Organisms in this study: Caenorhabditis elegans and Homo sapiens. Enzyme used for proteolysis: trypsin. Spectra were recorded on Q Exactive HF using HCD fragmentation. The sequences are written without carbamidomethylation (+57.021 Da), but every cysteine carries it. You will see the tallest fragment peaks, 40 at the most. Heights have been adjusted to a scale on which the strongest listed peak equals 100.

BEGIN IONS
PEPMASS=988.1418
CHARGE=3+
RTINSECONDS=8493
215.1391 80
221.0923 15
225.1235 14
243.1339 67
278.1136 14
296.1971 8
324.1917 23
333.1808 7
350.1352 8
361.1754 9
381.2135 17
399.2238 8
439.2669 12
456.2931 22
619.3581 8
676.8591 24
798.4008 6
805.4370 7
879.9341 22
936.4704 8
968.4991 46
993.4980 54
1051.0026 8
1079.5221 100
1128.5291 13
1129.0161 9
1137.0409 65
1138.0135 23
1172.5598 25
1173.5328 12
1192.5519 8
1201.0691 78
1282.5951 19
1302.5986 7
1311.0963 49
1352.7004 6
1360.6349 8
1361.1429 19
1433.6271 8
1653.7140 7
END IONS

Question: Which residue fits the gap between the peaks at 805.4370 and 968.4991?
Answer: The gap comes to 163.0621. The residue that fits is tyrosine (Y), residue mass 163.0633.

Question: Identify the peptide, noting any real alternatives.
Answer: ELVGYGAN(+0.98)GDNIYQDRLDYWYPAIR (very high, 99%)

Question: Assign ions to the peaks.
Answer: y17++ (1079.5221), a2 (215.1391), y20++ (1201.0691), b2 (243.1339), y18++ (1137.0409), y15++ (993.4980), y22++ (1311.0963), y7 (968.4991), y19++ (1172.5598), y10++ (676.8591), b3-H2O (324.1917), y13++ (879.9341), y4 (456.2931), y21++ (1282.5951), y23++ isotope (1361.1429), b4-H2O (381.2135), int(GY) (221.0923), b2-H2O (225.1235), int(GYG) (278.1136), y18-NH3++ (1128.5291), y4-NH3 (439.2669), y14++ (936.4704), y5 (619.3581), y20-NH3++ (1192.5519), y23++ (1360.6349), y16++ (1051.0026), b4 (399.2238), b22++ (1302.5986), y6 (805.4370), y10 (1352.7004), y12++ (798.4008)

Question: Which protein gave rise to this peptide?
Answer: Cytochrome c oxidase subunit 4 (cox-4, Q9U329, Caenorhabditis elegans), residues 34 to 58.

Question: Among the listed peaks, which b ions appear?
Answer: b2, b4 and b22.

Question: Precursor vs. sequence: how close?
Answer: +3.5 ppm, based on a calculated m/z of 988.1384.